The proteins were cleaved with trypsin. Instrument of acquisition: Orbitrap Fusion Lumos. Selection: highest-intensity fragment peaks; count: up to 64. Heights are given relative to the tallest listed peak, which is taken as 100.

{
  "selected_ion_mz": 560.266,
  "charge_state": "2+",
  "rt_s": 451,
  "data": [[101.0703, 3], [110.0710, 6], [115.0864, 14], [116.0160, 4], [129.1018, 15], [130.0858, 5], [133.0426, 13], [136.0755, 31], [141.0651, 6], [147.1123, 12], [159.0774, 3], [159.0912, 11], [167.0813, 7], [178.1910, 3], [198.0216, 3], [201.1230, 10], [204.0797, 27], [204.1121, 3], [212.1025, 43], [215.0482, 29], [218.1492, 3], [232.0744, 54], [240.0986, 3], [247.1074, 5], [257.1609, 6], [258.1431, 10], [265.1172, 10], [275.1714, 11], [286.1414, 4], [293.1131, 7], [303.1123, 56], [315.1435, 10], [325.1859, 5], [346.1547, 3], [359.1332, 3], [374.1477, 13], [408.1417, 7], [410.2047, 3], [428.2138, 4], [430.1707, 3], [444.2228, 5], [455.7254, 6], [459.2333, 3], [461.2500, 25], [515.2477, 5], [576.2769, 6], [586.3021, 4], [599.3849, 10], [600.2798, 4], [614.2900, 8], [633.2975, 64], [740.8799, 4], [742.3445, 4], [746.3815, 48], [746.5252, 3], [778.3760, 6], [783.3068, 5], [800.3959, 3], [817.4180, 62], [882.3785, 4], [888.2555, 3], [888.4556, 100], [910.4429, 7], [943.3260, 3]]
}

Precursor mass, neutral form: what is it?
First m/z − 1.00728, then × 2: 1118.517 Da.

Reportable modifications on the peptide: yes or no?
Yes (carbamidomethylation on C2).

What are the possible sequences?
AC[+57.0215]AALGDWQK
Conf.: confident, 99%
Could also be: none

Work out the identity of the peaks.
| m/z | ion |
|---|---|
| 101.07 | imm Q |
| 129.10 | y(1)-18 |
| 130.09 | y(1)-17 |
| 133.04 | imm C(cam) |
| 147.11 | y(1) |
| 159.09 | imm W |
| 204.08 | a(2) |
| 232.07 | b(2) |
| 257.16 | y(2)-18 |
| 258.14 | y(2)-17 |
| 275.17 | y(2) |
| 286.14 | internal LGD |
| 303.11 | b(3) |
| 315.14 | internal WQ |
| 346.15 | a(4) |
| 359.13 | internal GDW |
| 374.15 | b(4) |
| 430.17 | internal DWQ |
| 444.22 | y(3)-17 |
| 461.25 | y(3) |
| 576.28 | y(4) |
| 633.30 | y(5) |
| 746.38 | y(6) |
| 800.40 | y(7)-17 |
| 817.42 | y(7) |
| 888.46 | y(8) |

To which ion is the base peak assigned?
The peak at m/z 888.4556 comes from y(8), that is, the last 8 residues (AALGDWQK), charge 1+.

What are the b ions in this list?
b2, b3 and b4.